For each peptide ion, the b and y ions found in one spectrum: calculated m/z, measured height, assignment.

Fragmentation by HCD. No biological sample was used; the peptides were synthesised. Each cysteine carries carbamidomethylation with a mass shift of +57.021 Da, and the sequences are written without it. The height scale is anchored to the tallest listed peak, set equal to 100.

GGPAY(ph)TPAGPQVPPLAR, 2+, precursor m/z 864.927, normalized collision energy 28
175.119 11 y1
212.103 8 b3
246.156 4 y2
283.140 11 b4
456.293 6 y4
526.170 25 b5
551.822 6 y11++
553.346 100 y5
602.346 2 y12++
627.217 21 b6
652.414 4 y6
795.307 9 b8
807.906 12 y15++
852.329 6 b9
877.525 17 y8
934.547 26 y9
1005.584 5 y10
1077.440 2 b11
1102.637 85 y11
1176.509 24 b12
1203.684 33 y12
1446.714 7 y13

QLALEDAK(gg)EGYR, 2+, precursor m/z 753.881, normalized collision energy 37
175.119 31 y1
242.150 40 b2
313.187 38 b3
338.182 6 y2
395.204 43 y3
524.246 23 y4
766.384 25 y5
837.421 93 y6
952.448 85 y7
1081.491 100 y8
1194.575 55 y9
1265.612 94 y10
1378.696 5 y11

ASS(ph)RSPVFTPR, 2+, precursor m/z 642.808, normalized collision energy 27
175.119 31 y1
272.172 72 y2
373.219 35 y3
480.275 100 y8++
520.288 24 y4
716.409 95 y6
803.441 61 y7
912.398 31 b8
1013.445 27 b9

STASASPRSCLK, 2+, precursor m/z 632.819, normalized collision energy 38
147.113 25 y1
189.087 47 b2
260.124 9 b3
260.197 6 y2
347.156 9 b4
380.710 3 y6++
418.193 3 b5
420.228 4 y3
424.226 8 y7++
459.745 5 y8++
503.261 26 y9++
507.260 7 y4
538.779 26 y10++
589.303 12 y11++
663.361 4 y5
760.413 53 y6
847.445 60 y7
918.483 59 y8
1005.515 100 y9
1076.552 81 y10
1118.526 5 b11

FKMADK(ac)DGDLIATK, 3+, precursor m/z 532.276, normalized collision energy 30
147.113 26 y1
216.644 3 y4++
248.160 48 y2
273.186 5 y5++
276.171 40 b2
319.198 100 y3
382.194 10 b6++
407.211 17 b3
432.282 66 y4
439.707 18 b7++
468.218 3 b8++
478.248 18 b4
501.777 10 y9++
525.732 15 b9++
545.366 53 y5
559.290 6 y10++
582.274 2 b10++
593.275 32 b5
594.809 2 y11++
660.393 28 y6
717.414 98 y7
724.377 25 y13++
763.381 15 b6
832.441 75 y8
878.408 9 b7
935.429 4 b8
1002.547 3 y9
1050.456 25 b9
1117.573 4 y10
1163.540 13 b10
1188.611 3 y11

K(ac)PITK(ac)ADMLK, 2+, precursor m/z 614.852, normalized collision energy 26
147.113 23 y1
260.197 12 y2
268.166 35 b2
381.250 62 b3
391.237 27 y3
419.737 7 b7++
481.273 12 y8++
482.297 10 b4
485.257 1 b8++
506.264 7 y4
529.799 100 y9++
577.301 13 y5
652.403 7 b5
723.440 6 b6
747.407 24 y6
838.467 32 b7
848.455 77 y7
961.539 58 y8
969.507 18 b8
1058.591 85 y9
1082.591 13 b9

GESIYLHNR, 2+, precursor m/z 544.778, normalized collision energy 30
175.119 7 y1
187.071 23 b2
270.156 1 y4++
274.103 29 b3
289.162 14 y2
351.688 20 y5++
387.187 4 b4
408.230 10 y6++
426.221 38 y3
451.746 29 y7++
516.267 3 y8++
539.305 45 y4
550.251 2 b5
702.368 100 y5
800.394 1 b7
815.452 14 y6
902.484 33 y7